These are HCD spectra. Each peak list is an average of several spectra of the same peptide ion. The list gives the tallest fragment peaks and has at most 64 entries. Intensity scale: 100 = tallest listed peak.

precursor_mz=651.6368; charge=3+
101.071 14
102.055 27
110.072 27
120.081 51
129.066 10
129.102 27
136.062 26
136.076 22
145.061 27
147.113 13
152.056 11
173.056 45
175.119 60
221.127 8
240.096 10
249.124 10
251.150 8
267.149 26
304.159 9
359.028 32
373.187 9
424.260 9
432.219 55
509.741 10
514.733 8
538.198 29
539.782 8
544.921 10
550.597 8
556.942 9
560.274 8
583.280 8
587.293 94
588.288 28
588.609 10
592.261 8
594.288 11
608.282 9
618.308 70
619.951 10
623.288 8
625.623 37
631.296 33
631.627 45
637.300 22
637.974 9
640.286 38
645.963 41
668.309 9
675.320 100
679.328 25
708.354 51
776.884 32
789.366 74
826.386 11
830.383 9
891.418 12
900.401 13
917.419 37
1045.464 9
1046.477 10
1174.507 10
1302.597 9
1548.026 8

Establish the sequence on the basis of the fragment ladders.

The precursor ion at m/z 651.6368 carries charge 3+, so its neutral mass is 1951.889 Da.

y ions in order from the C-terminus, measured from water plus a proton (19.018):
y1 175.119: +156.101 = R
y2 304.159: +129.040 = E
y3 432.219: +128.060 = Q
y4 618.308: +186.089 = W
y5 675.320: +57.012 = G
y6 789.366: +114.046 = N
y7 917.419: +128.053 = Q
y8 1045.464: +128.045 = Q
y9 1174.507: +129.043 = E
y10 1302.597: +128.090 = K
The whole peptide (MH+) lies 650.30 above the last y ion, matching a stretch of undetermined residues

With a proton (1.007) as the starting point, the b ladder from the N-terminus reads:
b? 173.056: +172.049 = a gap that could be D + G
b? 538.198: +365.142 = a stretch of undetermined residues

Across the two ladders, b 538.198 to the complement of y 1302.597: 113.11 = L/I

The steps fix [172.049][365.142]LKEQQNGWQER, where a mass stands for residues that they leave open. Mass does not tell L from I, so L stands for either.

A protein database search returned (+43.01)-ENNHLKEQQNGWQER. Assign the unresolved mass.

(+43.01)-E weighs 172.048, for the gap of 172.049.
NNH weighs 365.145, for the gap of 365.142.
The whole peptide comes to 1951.888 Da, against 1951.889 measured.

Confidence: 0.99
Assigned peaks: 101.07 [Imm-Q] | 102.06 [Imm-E] | 110.07 [Imm-H] | 145.06 [a_1] | 173.06 [b_1] | 175.12 [y_1] | 251.15 [int(HL)] | 304.16 [y_2] | 432.22 [y_3] | 509.74 [b_8-H2O++] | 514.73 [y_8-NH3++] | 538.20 [b_4] | 594.29 [y_14+++] | 618.31 [y_4] | 645.96 [precursor-NH3+++] | 668.31 [b_11++] | 675.32 [y_5] | 708.35 [y_11++] | 776.88 [y_12++] | 789.37 [y_6] | 900.40 [y_7-NH3] | 917.42 [y_7] | 1045.46 [y_8] | 1046.48 [y_8 13C] | 1174.51 [y_9] | 1302.60 [y_10]